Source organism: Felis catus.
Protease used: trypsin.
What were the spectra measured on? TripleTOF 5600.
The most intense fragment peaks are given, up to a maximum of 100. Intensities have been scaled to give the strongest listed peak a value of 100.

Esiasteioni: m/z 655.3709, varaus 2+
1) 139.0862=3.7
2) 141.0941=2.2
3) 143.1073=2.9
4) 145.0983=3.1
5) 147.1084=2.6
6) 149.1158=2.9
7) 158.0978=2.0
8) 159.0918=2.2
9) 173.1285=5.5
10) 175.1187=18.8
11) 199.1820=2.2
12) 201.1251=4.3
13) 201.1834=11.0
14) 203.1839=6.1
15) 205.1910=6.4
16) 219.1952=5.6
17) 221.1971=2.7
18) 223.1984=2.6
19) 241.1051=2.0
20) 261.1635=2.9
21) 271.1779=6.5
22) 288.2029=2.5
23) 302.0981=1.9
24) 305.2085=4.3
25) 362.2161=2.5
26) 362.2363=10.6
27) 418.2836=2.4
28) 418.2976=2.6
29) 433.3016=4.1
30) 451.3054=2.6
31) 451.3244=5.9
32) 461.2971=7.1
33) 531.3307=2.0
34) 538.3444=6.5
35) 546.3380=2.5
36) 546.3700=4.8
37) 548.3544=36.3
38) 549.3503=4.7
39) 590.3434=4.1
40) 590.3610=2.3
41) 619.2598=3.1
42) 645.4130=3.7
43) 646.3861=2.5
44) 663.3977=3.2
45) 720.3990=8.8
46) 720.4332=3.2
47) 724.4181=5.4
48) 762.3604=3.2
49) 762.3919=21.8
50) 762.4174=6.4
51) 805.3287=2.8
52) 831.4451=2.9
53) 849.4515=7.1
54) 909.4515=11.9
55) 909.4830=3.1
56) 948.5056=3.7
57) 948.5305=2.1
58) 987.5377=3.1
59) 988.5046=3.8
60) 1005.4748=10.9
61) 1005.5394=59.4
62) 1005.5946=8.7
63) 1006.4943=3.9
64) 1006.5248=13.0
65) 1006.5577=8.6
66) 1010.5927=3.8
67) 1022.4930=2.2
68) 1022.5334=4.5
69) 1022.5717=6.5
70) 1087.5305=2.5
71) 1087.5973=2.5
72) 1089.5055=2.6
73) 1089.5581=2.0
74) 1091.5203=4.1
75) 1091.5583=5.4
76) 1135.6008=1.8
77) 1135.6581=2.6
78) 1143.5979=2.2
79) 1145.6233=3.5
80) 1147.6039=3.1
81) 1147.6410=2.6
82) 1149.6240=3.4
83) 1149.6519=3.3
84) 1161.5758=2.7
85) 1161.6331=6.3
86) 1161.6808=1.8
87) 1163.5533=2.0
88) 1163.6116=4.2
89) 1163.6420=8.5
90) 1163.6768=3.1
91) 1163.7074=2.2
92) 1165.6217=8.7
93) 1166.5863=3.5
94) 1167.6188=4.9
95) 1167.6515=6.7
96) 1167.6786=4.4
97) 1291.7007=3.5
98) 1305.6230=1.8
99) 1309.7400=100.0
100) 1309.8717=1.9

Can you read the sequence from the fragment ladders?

The 2+ precursor at m/z 655.3709 corresponds to a neutral mass of 1308.727 Da.

y series, read from the C-terminus, starting from water plus a proton (19.018):
y1 175.1187: +156.1009 = R
y2 288.2029: +113.0842 = L/I
y4 548.3544: +260.1515 = tentatively F + L/I, order unknown
y6 720.3990: +172.0446 = tentatively D + G, order unknown
y7 849.4515: +129.0525 = E
y8 948.5056: +99.0541 = V
Interval from the last y ion to the full peptide (MH+): 361.23 = G with the terminal +304.21

b series | from N-terminus | start H+ (1.007):
b1 362.2363: +361.2290 = G with the terminal +304.21
b2 461.2971: +99.0608 = V
b3 590.3434: +129.0463 = E
b5 762.3919: +172.0485 = tentatively D + G, order unknown
b6 909.4515: +147.0596 = F
b7 1022.5334: +113.0819 = L/I
MH+ minus water minus the last b ion: 269.19 = tentatively L/I + R, order unknown

What the steps support is (+304.21)-GVE{172.0485}FLLR; they leave the rest open. Any L could be I.

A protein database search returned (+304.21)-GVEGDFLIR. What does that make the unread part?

The gap of 172.0485 is GD, calculated 172.048.
Whole peptide: calculated 1308.734 Da, measured 1308.727.

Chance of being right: 99%
Peak identities: prec at 1309.7400 | y(4) at 548.3544 | b(5) at 762.3919 | y(1) at 175.1187 | b(6) at 909.4515 | b(1) at 362.2363 | y(6) at 720.3990 | b(2) at 461.2971 | y(7) at 849.4515 | y(2)-17 at 271.1779 | b(7) at 1022.5334 | b(3) at 590.3434 | a(2) at 433.3016 | y(8) at 948.5056 | y(7)-18 at 831.4451 | y(2) at 288.2029 | y(4)-17 at 531.3307 | EGD internal at 302.0981